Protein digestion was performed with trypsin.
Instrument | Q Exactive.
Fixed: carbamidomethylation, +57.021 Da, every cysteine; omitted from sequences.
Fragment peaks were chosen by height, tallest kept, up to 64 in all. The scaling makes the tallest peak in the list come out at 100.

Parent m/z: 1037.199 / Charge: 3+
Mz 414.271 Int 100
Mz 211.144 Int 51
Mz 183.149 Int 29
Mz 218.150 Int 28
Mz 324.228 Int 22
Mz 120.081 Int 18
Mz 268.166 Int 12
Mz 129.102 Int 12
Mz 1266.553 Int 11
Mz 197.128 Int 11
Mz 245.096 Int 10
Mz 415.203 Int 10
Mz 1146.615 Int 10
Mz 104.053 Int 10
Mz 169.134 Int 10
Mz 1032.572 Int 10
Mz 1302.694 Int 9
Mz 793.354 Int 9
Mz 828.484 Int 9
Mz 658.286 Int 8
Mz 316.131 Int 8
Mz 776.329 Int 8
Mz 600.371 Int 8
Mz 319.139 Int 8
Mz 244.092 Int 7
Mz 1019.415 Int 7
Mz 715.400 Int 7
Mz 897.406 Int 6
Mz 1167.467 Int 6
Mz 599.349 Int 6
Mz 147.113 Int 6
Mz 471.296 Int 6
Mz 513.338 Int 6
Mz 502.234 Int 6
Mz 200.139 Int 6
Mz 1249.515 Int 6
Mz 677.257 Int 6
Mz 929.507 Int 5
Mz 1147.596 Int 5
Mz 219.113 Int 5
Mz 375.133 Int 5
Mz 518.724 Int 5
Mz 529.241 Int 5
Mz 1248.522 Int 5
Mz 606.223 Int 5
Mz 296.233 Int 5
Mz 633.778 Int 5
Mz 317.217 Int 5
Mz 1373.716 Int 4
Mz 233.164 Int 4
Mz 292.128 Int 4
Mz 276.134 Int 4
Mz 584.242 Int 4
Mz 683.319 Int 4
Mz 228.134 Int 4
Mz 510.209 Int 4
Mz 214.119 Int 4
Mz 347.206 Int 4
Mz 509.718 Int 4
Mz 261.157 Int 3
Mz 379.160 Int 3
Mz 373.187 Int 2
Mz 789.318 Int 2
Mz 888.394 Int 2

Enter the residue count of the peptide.
29 residues.

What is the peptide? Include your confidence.
QYSPM(+15.99)AVNEMVPLIFAGVNGFLDSVPVAK
ID confidence: 0.99

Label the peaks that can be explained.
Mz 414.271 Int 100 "y4"
Mz 211.144 Int 51 "int(PL)"
Mz 183.149 Int 29 "int(PL-CO)"
Mz 218.150 Int 28 "y2"
Mz 324.228 Int 22 "int(PLI)"
Mz 120.081 Int 18 "imm F"
Mz 268.166 Int 12 "int(PVA)"
Mz 129.102 Int 12 "y1-H2O"
Mz 1266.553 Int 11 "b11"
Mz 197.128 Int 11 "int(VP)"
Mz 245.096 Int 10 "int(PM(+15.99))"
Mz 415.203 Int 10 "int(PM(+15.99)AV)"
Mz 1146.615 Int 10 "y11"
Mz 104.053 Int 10 "imm M"
Mz 169.134 Int 10 "int(VP-CO)"
Mz 1032.572 Int 10 "y10"
Mz 1302.694 Int 9 "y13"
Mz 793.354 Int 9 "b7"
Mz 828.484 Int 9 "y8"
Mz 658.286 Int 8 "int(PM(+15.99)AVNE)"
Mz 316.131 Int 8 "int(PM(+15.99)A)"
Mz 776.329 Int 8 "b7-NH3"
Mz 600.371 Int 8 "y6"
Mz 319.139 Int 8 "int(NGF)"
Mz 244.092 Int 7 "int(NE)"
Mz 1019.415 Int 7 "b9-NH3"
Mz 715.400 Int 7 "y7"
Mz 897.406 Int 6 "?"
Mz 1167.467 Int 6 "b10"
Mz 599.349 Int 6 "?"
Mz 147.113 Int 6 "y1"
Mz 471.296 Int 6 "int(PLIF)"
Mz 513.338 Int 6 "y5"
Mz 502.234 Int 6 "?"
Mz 200.139 Int 6 "y2-H2O"
Mz 1249.515 Int 6 "b11-NH3"
Mz 677.257 Int 6 "b6-NH3"
Mz 929.507 Int 5 "?"
Mz 1147.596 Int 5 "?"
Mz 219.113 Int 5 "int(FA)"
Mz 375.133 Int 5 "int(NEM)"
Mz 518.724 Int 5 "?"
Mz 529.241 Int 5 "int(PM(+15.99)AVN)"
Mz 1248.522 Int 5 "b11-H2O"
Mz 606.223 Int 5 "b5-NH3"
Mz 296.233 Int 5 "?"
Mz 633.778 Int 5 "?"
Mz 317.217 Int 5 "y3"
Mz 1373.716 Int 4 "?"
Mz 233.164 Int 4 "int(IF-CO)"
Mz 292.128 Int 4 "b2"
Mz 276.134 Int 4 "int(FAG)"
Mz 584.242 Int 4 "?"
Mz 683.319 Int 4 "?"
Mz 228.134 Int 4 "int(AGV)"
Mz 510.209 Int 4 "?"
Mz 214.119 Int 4 "int(VN)"
Mz 347.206 Int 4 "?"
Mz 509.718 Int 4 "?"
Mz 261.157 Int 3 "int(IF)"
Mz 379.160 Int 3 "b3"
Mz 373.187 Int 2 "?"
Mz 789.318 Int 2 "?"
Mz 888.394 Int 2 "?"

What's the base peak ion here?
Peak at m/z 414.271, assigned y4: the last 4 residues (PVAK), charge 1+.

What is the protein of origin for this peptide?
ATP synthase subunit alpha, mitochondrial (atp-1, P37211), residues 473 to 501.

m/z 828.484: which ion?
At m/z 828.484 the ion is y8, which denotes the last 8 residues (LDSVPVAK), charge 1+.